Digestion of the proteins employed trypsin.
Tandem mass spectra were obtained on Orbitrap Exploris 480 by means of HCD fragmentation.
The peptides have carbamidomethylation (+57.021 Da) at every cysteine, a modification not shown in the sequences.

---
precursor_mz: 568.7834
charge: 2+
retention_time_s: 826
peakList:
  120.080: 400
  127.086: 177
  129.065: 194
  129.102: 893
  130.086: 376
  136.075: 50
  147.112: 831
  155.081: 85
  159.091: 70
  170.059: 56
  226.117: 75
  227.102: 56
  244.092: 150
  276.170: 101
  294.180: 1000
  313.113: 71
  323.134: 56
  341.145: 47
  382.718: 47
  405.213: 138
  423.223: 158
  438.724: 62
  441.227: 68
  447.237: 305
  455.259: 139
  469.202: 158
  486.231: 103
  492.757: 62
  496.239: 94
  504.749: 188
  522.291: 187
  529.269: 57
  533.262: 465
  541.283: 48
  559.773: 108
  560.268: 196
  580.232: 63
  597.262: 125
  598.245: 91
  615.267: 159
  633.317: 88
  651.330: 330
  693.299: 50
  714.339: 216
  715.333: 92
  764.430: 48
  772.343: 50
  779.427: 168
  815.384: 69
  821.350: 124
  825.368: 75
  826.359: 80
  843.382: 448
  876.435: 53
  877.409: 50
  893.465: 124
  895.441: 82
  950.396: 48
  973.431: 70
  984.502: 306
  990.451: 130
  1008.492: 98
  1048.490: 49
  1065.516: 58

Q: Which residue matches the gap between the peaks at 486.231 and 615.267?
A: Spacing 129.036 -> glutamate (E), residue mass 129.043.

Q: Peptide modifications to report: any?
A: None to report.

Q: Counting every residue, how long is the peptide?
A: 10 residues in total.

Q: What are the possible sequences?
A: AGDNKEVEFK (99%)

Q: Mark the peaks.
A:
  120.080 Imm-F
  129.065 b2
  129.102 y1-H2O
  130.086 y1-NH3
  147.112 y1
  244.092 b3
  276.170 y2-H2O
  294.180 y2
  405.213 y3-H2O
  423.223 y3
  438.724 y7-NH3^2
  447.237 y7^2
  469.202 b5-NH3
  486.231 b5
  496.239 y8-NH3^2
  504.749 y8^2
  522.291 y4
  533.262 y9^2
  559.773 prec-H2O^2
  560.268 prec-NH3^2
  597.262 b6-H2O
  598.245 b6-NH3
  615.267 b6
  633.317 y5-H2O
  651.330 y5
  714.339 b7
  779.427 y6
  815.384 a8
  825.368 b8-H2O
  826.359 b8-NH3
  843.382 b8
  876.435 y7-NH3
  893.465 y7
  973.431 b9-NH3
  990.451 b9
  1008.492 y8
  1048.490 y9-NH3
  1065.516 y9